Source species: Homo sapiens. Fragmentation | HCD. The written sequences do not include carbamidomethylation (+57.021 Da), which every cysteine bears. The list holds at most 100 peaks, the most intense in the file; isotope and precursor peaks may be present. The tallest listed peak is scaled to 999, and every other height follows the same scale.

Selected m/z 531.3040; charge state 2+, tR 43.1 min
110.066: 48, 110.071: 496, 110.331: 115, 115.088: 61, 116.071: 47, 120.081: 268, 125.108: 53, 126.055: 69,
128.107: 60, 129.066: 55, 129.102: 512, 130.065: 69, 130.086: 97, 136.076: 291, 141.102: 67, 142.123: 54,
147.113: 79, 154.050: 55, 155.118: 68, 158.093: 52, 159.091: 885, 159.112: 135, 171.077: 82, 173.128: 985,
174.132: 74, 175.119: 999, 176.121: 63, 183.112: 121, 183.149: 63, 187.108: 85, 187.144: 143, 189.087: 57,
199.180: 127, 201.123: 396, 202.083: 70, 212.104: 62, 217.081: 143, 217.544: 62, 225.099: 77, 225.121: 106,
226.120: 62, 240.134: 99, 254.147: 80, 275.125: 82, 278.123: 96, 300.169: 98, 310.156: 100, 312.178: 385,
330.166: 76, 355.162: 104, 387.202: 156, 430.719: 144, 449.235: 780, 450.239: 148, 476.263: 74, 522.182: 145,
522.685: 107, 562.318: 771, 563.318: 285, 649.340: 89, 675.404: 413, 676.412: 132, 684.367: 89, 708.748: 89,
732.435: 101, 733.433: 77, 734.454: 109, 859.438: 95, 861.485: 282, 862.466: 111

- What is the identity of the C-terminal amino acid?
  Arginine, written R.

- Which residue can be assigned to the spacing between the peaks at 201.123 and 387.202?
  The match is tryptophan (W): gap 186.079, residue mass 186.079.

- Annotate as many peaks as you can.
  imm. H (110.07); y1-NH3 (158.09); imm. W (159.09); a2 (173.13); a2+i (174.13); y1 (175.12); y1+i (176.12); b2-H2O (183.11); b2 (201.12); internal HH (275.13); internal LW (300.17); y2 (312.18); b3 (387.20); y3 (449.24); y3+i (450.24); y4 (562.32); y4+i (563.32); y5 (675.40); y5+i (676.41); y6 (861.49)

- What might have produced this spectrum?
  SLWLIHHR (very high)

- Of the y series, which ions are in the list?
  y1, y2, y3, y4, y5 and y6.

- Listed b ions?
  b2 and b3.